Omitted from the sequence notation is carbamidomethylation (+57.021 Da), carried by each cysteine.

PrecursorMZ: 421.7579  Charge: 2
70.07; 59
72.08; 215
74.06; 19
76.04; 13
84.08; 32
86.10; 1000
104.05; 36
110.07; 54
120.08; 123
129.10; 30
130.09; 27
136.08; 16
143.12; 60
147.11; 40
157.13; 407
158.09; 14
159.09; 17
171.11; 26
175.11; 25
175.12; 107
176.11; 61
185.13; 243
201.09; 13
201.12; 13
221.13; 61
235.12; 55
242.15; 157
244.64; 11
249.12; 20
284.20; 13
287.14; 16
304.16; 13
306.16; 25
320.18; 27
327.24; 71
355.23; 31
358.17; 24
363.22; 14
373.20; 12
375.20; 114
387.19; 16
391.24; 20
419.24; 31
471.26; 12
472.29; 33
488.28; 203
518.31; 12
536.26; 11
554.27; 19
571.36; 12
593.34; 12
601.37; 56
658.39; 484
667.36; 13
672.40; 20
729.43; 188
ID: LAGLIAER
Match confidence: 0.75
Next best: LAGILAER 0.20
The sequence fits with Ile and with Leu.
Precursor neutral mass: 841.501 Da
Annotation (top candidate):
ion	m/z
Imm-L/I	86.10
int(GL-CO)	143.12
a2	157.13
y1-NH3	158.09
int(GL)	171.11
y1	175.12
b2	185.13
int(AE)	201.09
b3	242.15
y4 2+	244.64
int(GLI)	284.20
y2-NH3	287.14
y2	304.16
a4	327.24
b4	355.23
y3-NH3	358.17
y3	375.20
y4-NH3	471.26
y4	488.28
y5	601.37
y6	658.39
y7	729.43

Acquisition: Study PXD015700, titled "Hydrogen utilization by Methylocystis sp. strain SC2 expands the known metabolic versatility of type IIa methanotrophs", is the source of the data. Source organism: Methylocystis hydrogenophila. Experimental condition: strain: SC2; material: cells. The proteins underwent trypsin digestion. The instrument was Q Exactive.